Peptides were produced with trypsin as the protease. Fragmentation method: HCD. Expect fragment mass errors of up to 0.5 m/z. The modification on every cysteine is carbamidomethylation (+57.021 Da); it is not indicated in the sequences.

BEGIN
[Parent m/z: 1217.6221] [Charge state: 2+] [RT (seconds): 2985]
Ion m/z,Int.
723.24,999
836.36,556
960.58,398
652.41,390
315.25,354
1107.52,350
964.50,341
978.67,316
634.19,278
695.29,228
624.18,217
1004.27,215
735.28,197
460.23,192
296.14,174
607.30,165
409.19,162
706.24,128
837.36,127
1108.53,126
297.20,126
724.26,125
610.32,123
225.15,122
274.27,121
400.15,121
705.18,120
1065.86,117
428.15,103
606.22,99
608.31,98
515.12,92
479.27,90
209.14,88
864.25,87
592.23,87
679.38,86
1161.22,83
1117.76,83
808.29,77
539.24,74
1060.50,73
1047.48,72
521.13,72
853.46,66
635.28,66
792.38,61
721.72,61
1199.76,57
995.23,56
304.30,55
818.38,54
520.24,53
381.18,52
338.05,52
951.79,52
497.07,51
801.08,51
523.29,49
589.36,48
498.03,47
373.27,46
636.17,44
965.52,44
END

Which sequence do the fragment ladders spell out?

A neutral mass of 2433.230 Da follows from the precursor at m/z 1217.6221 with charge 2+.

The y series goes from the C-terminus, and its starting value is water plus a proton (19.018):
y2 274.27: +255.25 = a gap, perhaps R + V
y3 373.27: +99.00 = V
y4 460.23: +86.96 = S
y5 607.30: +147.07 = F
y6 735.28: +127.98 = K/Q
y7 864.25: +128.97 = E
y8 978.67: +114.42 = N
y9 1107.52: +128.85 = E
Between the last y ion and the whole peptide (MH+): 1326.72 = a gap (residues unknown)

Reading from the N-terminal end, the b series starts at a proton (1.007):
b 315.25: +314.24 = a gap, perhaps K/Q + W
b 428.15: +112.90 = L/I
b 515.12: +86.97 = S
b 652.41: +137.29 = H
b 723.24: +70.83 = A
b 836.36: +113.12 = L/I
b 964.50: +128.14 = K/Q

From b 964.50, y 1107.52 and the neutral mass: 363.22 = a gap (residues unknown)

From these steps alone: (314.24 Da)LSHAL(K/Q)(363.22 Da)ENE(K/Q)FSV(255.25 Da). Mass does not tell L from I, so L stands for either.

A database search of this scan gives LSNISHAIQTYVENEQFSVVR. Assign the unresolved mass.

314.24: LSN, 314.159 by calculation
363.22: TYV, 363.179 by calculation
255.25: VR, 255.170 by calculation
Calculated mass 2433.229 Da; observed 2433.230 Da.

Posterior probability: 99%
Interpreted peaks:
y2: 274.27
b3: 315.25
y3: 373.27
a4: 400.15
b4: 428.15
y4: 460.23
b5-H2O: 497.07
b5: 515.12
y5-H2O: 589.36
y5: 607.30
a6: 624.18
b6-H2O: 634.19
b6: 652.41
a7: 695.29
b7-H2O: 705.18
b7-NH3: 706.24
b7: 723.24
b7+i: 724.26
y6: 735.28
b8-H2O: 818.38
b8: 836.36
b8+i: 837.36
y7: 864.25
y16²⁺: 960.58
b9: 964.50
b9+i: 965.52
y8: 978.67
y17²⁺: 1004.27
b10-H2O: 1047.48
y18²⁺: 1060.50
y9: 1107.52
y9+i: 1108.53
y19²⁺: 1117.76
y20²⁺: 1161.22